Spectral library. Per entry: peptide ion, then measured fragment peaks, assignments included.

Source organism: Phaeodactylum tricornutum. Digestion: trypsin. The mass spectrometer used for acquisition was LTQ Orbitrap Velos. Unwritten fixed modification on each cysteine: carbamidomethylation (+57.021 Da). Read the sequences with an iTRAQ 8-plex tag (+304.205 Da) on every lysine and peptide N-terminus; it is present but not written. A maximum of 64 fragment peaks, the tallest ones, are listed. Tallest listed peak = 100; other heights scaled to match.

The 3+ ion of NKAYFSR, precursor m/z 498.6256
112.087   4 = imm(R-NH3)
136.076   10 = imm(Y)
141.094   8
145.109   8
147.110   11
157.097   11
158.081   23
159.104   17
160.088   20
161.111   17
162.095   20
163.098   21
175.119   31 = y(1)
188.111   5
201.184   24
203.183   29
205.190   5
219.194   14
221.194   20
245.125   8 = y(2)-NH3
305.208   9
322.234   4
340.181   4
341.221   5
392.190   5 = y(3)-NH3
409.219   10 = y(3)
412.281   8
419.251   17 = b(1)
426.278   17 = b(2)++
444.247   7
444.922   4
447.800   5
461.296   5
461.797   26 = b(3)++
465.785   9
466.286   16
476.777   4
477.977   8
492.621   12 = precursor-H2O+++
492.951   12 = precursor-NH3+++
529.330   5
538.315   9 = y(6)++
543.331   21 = b(4)++
572.281   12 = y(4)
586.823   10
594.832   5
595.332   100
602.865   4
616.866   5 = b(5)++
636.333   5
637.339   24
643.319   18 = y(5)
664.876   5
665.374   33
669.379   5
673.375   7
674.380   55
885.457   11
969.459   4
971.478   4
1043.557   11
1045.557   8
1189.660   13
1201.664   4
Conf.: almost certain

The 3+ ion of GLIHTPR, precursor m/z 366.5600
104.053   12
110.071   22 = imm(H)
136.076   5
141.093   6
153.108   26
157.097   4
158.081   10
159.104   22
160.088   15
161.111   14
162.095   12
174.086   6
175.119   5 = y(1)
191.112   4
201.184   5
202.135   7
203.183   4
219.195   5
221.194   3
233.159   100
234.143   8
246.638   11 = y(4)-H2O++
255.643   40 = y(4)++
272.172   9 = y(2)
299.695   7
300.196   20
305.210   5 = cleaved tag
306.139   24
312.185   8 = y(5)++
321.663   3
323.220   9
329.193   4
349.170   18
351.885   4
356.975   8
357.224   10
357.724   52
360.221   5
360.558   48 = precursor-H2O+++
362.231   20 = b(1)
373.219   29 = y(3)
390.753   6
404.751   21 = b(5)-H2O++
433.259   3
441.277   4
446.270   14
447.319   10 = a(2)
451.315   19
455.275   14
475.315   58 = b(2)
492.267   7 = y(4)-H2O
505.800   3
510.278   49 = y(4)
514.314   4
522.308   4
530.338   6
552.362   4
560.403   3 = a(3)
572.373   4
573.371   15
574.357   4
578.852   10
588.398   27 = b(3)
623.363   6 = y(5)
Conf.: almost certain

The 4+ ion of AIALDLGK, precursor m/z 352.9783
123.042   3
129.103   2
130.086   2
139.086   2
141.095   3
141.101   3
143.100   3
145.108   4
147.109   3
149.116   2
153.108   39
157.133   26 = internal IA-CO
171.113   2 = internal LG
181.083   18
183.113   4
185.128   17 = internal IA
201.123   62 = internal LD-CO
201.184   11
203.183   6
204.135   4
205.190   4
219.194   16
221.194   8
223.094   3
223.201   4
226.161   9 = y(1)++
229.118   27 = internal LD
235.130   1
245.169   1
254.672   9 = y(2)++
256.164   1
280.688   9
286.141   3
290.153   4
300.155   20 = internal ALD
304.227   2
305.209   12 = cleaved tag
311.214   8 = y(3)++
316.203   1
322.236   9
334.239   4
335.238   4
337.228   2
348.252   4 = a(1)
375.244   4
376.247   95 = b(1)
413.241   5
418.294   3
451.315   29 = y(1)
461.336   6 = a(2)
488.331   3
489.330   62 = b(2)
507.336   5
508.336   100 = y(2)
532.373   4 = a(3)
559.367   3
560.367   59 = b(3)
621.420   13 = y(3)
660.415   2
673.455   3 = b(4)
718.436   2 = y(4)-H2O
736.447   16 = y(4)
788.478   11 = b(5)
849.523   2 = y(5)
Conf.: almost certain

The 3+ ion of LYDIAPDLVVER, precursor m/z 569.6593
136.076   11 = imm(Y)
139.087   1
141.097   3
141.100   3
143.100   3
145.109   3
147.109   2
149.117   2
159.103   2
162.094   2
175.119   12 = y(1)
185.092   5 = internal PD-CO
201.124   4 = internal DI-CO
201.184   3
203.184   3
205.190   2
213.087   18 = internal PD
219.195   5
221.195   2
223.200   2
229.119   3 = internal DI
253.080   4
279.097   9 = internal YD
287.134   1 = y(2)-NH3
298.176   2
304.160   2 = y(2)
305.210   8 = cleaved tag
326.171   12 = internal PDL
348.696   2
379.236   2
381.193   1
386.204   3 = y(3)-NH3
392.177   3
397.245   3
403.230   12 = y(3)
414.235   17 = y(7)++
417.287   2
418.294   32 = b(1)
425.242   5 = internal PDLV
426.238   2
451.315   9
461.276   2
481.275   3
502.298   14 = y(4)
522.357   2
553.363   1 = a(2)
554.339   4
581.356   7 = b(2)
615.382   28 = y(5)
695.378   8
696.384   100 = b(3)
703.426   4
706.343   2
730.409   23 = y(6)
769.372   2
781.479   4 = a(4)
805.395   2
809.469   24 = b(4)
827.462   68 = y(7)
880.505   13 = b(5)
898.496   10 = y(8)
914.505   1
1012.602   2
1092.588   2 = b(7)
Conf.: almost certain

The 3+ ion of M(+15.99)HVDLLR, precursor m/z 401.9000
101.071   5
110.071   100 = imm(H)
139.086   4
141.094   4
143.101   4
145.106   3
147.108   4
152.608   6
153.108   45
157.096   3
158.082   8
159.104   4
162.094   5
175.119   26 = y(1)
203.183   4
209.139   7
219.194   7
226.625   3
229.118   5 = internal DL
236.151   9
249.160   19
249.644   3
255.145   3
263.156   24
271.177   8 = y(2)-NH3
272.171   8
281.158   25
288.202   4 = y(2)
295.154   15 = b(2)++
298.693   5
305.211   14 = cleaved tag
328.188   4 = internal VDL
330.694   6
370.203   16
371.556   6
371.891   6
374.562   3
376.724   22 = y(6)++
380.231   4
380.565   54 = precursor-CH4SO+++
385.255   4
387.244   5
388.246   59
417.294   3
418.292   7
451.243   3
451.318   7
452.244   40 = b(1)
468.296   4
497.317   4
499.287   5 = y(4)-NH3
516.313   84 = y(4)
525.304   10 = b(2)-CH4SO
526.296   5
532.289   4
561.311   4 = a(2)
589.300   8 = b(2)
596.354   5
615.382   69 = y(5)
625.368   3
660.351   5
707.383   3
752.441   11 = y(6)
835.479   5
Conf.: highly likely